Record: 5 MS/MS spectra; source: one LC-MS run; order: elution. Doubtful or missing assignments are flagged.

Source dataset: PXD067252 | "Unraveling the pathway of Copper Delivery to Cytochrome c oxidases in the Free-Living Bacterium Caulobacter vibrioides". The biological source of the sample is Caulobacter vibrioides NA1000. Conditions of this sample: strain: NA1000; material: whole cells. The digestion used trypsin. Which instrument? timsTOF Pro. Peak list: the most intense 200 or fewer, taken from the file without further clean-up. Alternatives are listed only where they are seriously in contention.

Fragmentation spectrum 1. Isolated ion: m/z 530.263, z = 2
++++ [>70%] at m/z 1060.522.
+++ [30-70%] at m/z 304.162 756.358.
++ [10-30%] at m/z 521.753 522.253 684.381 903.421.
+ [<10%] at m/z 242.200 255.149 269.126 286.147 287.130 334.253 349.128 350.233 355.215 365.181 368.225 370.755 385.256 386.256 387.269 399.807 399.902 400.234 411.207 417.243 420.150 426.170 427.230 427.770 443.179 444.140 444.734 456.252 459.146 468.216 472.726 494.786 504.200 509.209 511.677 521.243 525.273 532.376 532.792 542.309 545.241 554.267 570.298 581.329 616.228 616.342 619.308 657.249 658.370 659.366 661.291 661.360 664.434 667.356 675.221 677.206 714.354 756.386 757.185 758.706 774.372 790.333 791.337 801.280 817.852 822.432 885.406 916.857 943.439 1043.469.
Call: RIEGNADER, probability 0.99
Explained peaks: 756.358 (b7), 304.162 (y2), 521.753 (p-NH3++), 522.253 (p-NH3++ isotope), 903.421 (y8), 885.406 (b8), 287.130 (y2-NH3), 790.333 (y7), 456.252 (b4), 242.200 (a2), 286.147 (y2-H2O), 661.291 (y6), 570.298 (b5)

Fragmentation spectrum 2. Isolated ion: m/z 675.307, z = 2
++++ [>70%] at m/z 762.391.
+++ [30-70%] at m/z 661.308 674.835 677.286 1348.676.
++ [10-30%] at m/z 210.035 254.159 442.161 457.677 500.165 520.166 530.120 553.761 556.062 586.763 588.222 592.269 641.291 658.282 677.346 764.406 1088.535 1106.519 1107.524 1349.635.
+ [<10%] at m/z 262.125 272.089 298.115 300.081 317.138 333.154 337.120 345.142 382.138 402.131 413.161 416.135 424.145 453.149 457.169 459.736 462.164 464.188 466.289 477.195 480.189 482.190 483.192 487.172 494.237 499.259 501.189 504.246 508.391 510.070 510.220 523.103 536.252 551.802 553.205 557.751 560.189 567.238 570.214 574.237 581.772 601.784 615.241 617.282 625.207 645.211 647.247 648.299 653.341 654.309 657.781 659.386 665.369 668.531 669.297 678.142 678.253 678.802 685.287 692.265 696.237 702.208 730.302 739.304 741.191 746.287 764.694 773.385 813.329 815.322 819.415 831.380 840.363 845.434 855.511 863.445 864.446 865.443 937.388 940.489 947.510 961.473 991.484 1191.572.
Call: DQN(deam)GATPQAYQR, probability 0.99
Explained peaks: 762.391 (y6), 588.222 (b6), 1106.519 (y10), 1107.524 (y10 isotope), 553.761 (y10++), 648.299 (y5-NH3), 863.445 (y7), 813.329 (b8), 487.172 (b5), 864.446 (y7 isotope), 991.484 (y9), 570.214 (b6-H2O), 865.443 (y7 2nd isotope), 685.287 (b7), 416.135 (b4), 845.434 (y7-H2O)

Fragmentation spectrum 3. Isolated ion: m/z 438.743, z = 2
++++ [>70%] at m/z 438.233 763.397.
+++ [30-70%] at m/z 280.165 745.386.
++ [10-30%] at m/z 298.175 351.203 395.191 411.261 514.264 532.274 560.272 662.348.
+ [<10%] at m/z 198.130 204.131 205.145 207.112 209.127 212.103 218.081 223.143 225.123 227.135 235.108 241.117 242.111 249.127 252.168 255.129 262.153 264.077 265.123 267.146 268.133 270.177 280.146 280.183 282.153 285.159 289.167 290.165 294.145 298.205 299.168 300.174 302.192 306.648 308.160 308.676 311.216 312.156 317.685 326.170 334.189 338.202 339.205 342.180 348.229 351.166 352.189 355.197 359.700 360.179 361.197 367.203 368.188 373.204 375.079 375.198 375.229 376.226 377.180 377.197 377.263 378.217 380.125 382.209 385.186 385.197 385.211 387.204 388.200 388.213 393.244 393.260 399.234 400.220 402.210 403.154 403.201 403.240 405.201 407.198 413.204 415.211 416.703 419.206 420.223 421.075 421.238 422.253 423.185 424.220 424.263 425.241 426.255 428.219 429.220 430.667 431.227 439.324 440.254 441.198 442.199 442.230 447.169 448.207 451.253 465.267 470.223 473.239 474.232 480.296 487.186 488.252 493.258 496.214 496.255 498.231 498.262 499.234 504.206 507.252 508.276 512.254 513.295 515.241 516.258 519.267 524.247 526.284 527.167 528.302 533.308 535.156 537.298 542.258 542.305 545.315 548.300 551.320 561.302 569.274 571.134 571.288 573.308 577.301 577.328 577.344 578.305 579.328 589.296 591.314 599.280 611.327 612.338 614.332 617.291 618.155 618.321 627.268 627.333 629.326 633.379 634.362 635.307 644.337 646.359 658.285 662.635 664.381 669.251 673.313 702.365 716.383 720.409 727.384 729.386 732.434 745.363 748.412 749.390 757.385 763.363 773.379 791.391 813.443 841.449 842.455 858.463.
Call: IE(-h2o)TISFGK, probability 0.60; IET(-h2o)ISFGK, probability 0.25
Same sequence; the site is what is uncertain.
Explained peaks for the leading candidate: 763.397 (y7), 745.386 (y7-H2O), 351.203 (y3), 298.175 (a3), 308.160 (b3-H2O), 551.320 (y5), 413.204 (int(E(-h2o)TIS)), 326.170 (b3), 204.131 (y2), 508.276 (b5-H2O), 420.223 (y4-H2O), 225.123 (b2), 526.284 (b5), 634.362 (y6-H2O), 317.685 (y6-H2O++), 207.112 (b2-H2O), 533.308 (y5-H2O), 421.238 (b4-H2O), 235.108 (int(SF))

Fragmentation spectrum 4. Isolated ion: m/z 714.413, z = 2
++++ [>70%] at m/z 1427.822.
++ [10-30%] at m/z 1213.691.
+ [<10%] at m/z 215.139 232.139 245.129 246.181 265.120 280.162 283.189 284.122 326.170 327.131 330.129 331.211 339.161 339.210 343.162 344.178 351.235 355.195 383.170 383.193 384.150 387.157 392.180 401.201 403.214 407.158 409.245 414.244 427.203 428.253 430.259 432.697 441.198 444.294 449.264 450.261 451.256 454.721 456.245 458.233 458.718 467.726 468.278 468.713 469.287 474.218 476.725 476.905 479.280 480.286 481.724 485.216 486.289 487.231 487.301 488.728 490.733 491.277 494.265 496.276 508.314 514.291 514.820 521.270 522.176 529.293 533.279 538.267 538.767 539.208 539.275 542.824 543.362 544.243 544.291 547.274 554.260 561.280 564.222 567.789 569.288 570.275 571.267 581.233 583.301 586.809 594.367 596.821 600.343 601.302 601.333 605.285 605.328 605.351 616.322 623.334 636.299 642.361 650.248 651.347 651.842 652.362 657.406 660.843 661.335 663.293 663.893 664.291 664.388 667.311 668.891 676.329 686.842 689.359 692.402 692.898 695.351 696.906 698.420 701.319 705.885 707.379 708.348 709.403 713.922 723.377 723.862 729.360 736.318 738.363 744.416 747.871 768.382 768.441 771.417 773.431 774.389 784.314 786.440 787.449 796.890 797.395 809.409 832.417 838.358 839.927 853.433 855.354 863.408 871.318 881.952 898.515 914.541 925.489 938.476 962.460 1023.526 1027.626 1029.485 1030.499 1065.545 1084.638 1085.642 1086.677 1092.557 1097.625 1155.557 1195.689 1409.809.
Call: TLEGLKENVIVGR, probability 0.99
Explained peaks: 1427.822 (p), 1213.691 (y11), 914.541 (y8), 1195.689 (y11-H2O), 657.406 (y6), 786.440 (y7), 1084.638 (y10), 787.449 (y7 isotope), 542.824 (y10++), 444.294 (y4), 401.201 (b4), 514.291 (b5), 383.193 (b4-H2O), 344.178 (b3), 543.362 (y5), 663.893 (y12++), 215.139 (b2), 331.211 (y3), 496.276 (b5-H2O), 232.139 (y2), 1097.625 (b10), 1027.626 (y9), 428.253 (int(EGLK)), 771.417 (b7), 768.441 (y7-H2O), 343.162 (int(ENV)), 326.170 (b3-H2O), 456.245 (int(ENVI)), 449.264 (y8-NH3++)

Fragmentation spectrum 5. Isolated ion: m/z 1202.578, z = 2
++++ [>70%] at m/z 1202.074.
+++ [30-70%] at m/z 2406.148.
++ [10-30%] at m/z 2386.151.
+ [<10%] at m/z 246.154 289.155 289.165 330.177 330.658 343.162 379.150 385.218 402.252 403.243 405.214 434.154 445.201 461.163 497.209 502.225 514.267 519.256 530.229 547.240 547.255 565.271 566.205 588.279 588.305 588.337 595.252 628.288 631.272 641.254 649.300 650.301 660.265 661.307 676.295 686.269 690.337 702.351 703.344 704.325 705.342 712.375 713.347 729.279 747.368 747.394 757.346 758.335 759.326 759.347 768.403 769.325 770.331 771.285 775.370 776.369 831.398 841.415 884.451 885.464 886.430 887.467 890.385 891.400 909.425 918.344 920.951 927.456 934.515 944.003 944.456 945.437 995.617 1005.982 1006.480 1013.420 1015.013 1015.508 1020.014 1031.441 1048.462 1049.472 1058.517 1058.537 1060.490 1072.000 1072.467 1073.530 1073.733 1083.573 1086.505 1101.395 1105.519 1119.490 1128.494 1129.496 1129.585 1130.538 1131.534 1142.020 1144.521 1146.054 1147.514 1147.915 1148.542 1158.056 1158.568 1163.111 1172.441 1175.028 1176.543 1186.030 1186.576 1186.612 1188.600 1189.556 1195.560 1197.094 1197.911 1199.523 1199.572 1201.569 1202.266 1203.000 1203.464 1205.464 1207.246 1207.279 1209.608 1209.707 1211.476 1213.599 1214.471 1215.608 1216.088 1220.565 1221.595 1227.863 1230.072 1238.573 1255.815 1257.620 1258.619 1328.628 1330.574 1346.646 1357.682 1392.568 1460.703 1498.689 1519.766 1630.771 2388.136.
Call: NFDGLEVDGTVAQINQDGQ(deam)LNR, probability 0.95
Explained peaks: 1257.620 (y11), 945.437 (y8), 588.305 (y5), 1258.619 (y11 isotope), 703.344 (y6), 676.295 (b6), 530.229 (b5-NH3), 402.252 (y3), 1147.514 (b11), 1058.517 (y9), 831.398 (y7), 1129.496 (b11-H2O), 775.370 (b7), 514.267 (y4-NH3), 1048.462 (b10), 1031.441 (b10-NH3), 289.165 (y2), 1072.000 (y20++), 1005.982 (y19-NH3++), 385.218 (y3-NH3), 1186.576 (y10), 1006.480 (y19-NH3++ isotope), 519.256 (a5), 547.255 (b5), 747.368 (a7), 1328.628 (b13-H2O), 890.385 (b8), 1049.472 (b10 isotope), 757.346 (b7-H2O), 920.951 (y17-NH3++), 1346.646 (b13), 758.335 (b7-NH3)